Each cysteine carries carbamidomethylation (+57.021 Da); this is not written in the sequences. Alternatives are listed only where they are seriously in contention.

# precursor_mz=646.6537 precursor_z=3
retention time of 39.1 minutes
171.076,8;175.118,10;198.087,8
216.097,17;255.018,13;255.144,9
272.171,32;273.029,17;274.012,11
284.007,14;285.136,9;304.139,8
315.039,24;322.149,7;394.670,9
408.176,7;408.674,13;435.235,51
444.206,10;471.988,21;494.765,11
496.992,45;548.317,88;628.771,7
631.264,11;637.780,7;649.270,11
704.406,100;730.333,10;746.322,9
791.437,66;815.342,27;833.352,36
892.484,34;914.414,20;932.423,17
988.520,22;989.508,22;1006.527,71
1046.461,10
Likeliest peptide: SPHFYNSVNTSGVLYPR
Reliability: near certain
Also possible: none
Modified residues: none
Calculated monoisotopic mass: 1936.9432 Da
Error: -2.0 ppm
From protein: Forkhead box protein I1 (FOXI1, Q12951)
Location: 357-373
Protein's organism: Homo sapiens
Fragment ions: 175.118 is y(1) +R, 272.171 is y(2) +P, 435.235 is y(3) +Y, 548.317 is y(4) +L, 704.406 is y(6) +GV, 791.437 is y(7) +S, 892.484 is y(8) +T, 1006.527 is y(9) +N, 322.149 is b(3) +SPH, 746.322 is b(6) +FYN, 833.352 is b(7) +S, 932.423 is b(8) +V, 1046.461 is b(9) +N, 255.144 is y(2)-NH3, 988.520 is y(9)-H2O, 989.508 is y(9)-NH3, 494.765 is y(9)-H2O^2, 304.139 is b(3)-H2O, 815.342 is b(7)-H2O, 408.176 is b(7)-H2O^2, 914.414 is b(8)-H2O, 198.087 is int(NT-H2O), 216.097 is int(NT), 285.136 is int(HF)

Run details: The biological material was derived from Homo sapiens. Fragmented by HCD.